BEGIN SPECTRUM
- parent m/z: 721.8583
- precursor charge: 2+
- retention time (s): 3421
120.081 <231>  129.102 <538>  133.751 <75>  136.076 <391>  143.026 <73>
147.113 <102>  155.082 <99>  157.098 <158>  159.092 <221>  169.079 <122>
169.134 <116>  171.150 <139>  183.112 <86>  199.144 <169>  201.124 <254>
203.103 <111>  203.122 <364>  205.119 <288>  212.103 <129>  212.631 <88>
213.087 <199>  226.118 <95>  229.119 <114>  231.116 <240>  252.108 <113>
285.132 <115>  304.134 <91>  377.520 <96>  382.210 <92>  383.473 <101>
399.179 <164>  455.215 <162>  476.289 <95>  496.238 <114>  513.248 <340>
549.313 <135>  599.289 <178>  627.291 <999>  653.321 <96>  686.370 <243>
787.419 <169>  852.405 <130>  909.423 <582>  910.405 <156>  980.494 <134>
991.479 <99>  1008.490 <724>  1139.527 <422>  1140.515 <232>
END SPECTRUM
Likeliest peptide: DIFHNPQGVMVVS
Conf.: 99%
Modified residues: none | Chemical formula: C64H99N17O19S | Monoisotopic mass: 1441.7024 Da | Share of listed intensity explained: 68% | Cleavages seen: 8 of 12
Identified fragments:
205.119 → y2
229.119 → b2
513.248 → b4
627.291 → b5
852.405 → b7
909.423 → b8
455.215 → b8++
1008.490 → b9
1139.527 → b10
599.289 → y11-NH3++
496.238 → b9-NH3++
201.124 → a2
980.494 → a9
129.102 → internal GV-CO
157.098 → internal GV
171.150 → internal VV-CO
199.144 → internal VV
203.122 → internal VM-CO
212.103 → internal NP
226.118 → internal PQ
231.116 → internal VM
252.108 → internal HN
382.210 → internal PQGV
399.179 → internal FHN
120.081 → immonium F

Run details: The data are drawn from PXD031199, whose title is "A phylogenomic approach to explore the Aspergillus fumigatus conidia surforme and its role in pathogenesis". Experimental condition: material: conidial surface peptides (trypsin shaving); medium: potato dextrose agar. Protein cleavage by trypsin. Tandem mass spectra were obtained on Q Exactive HF.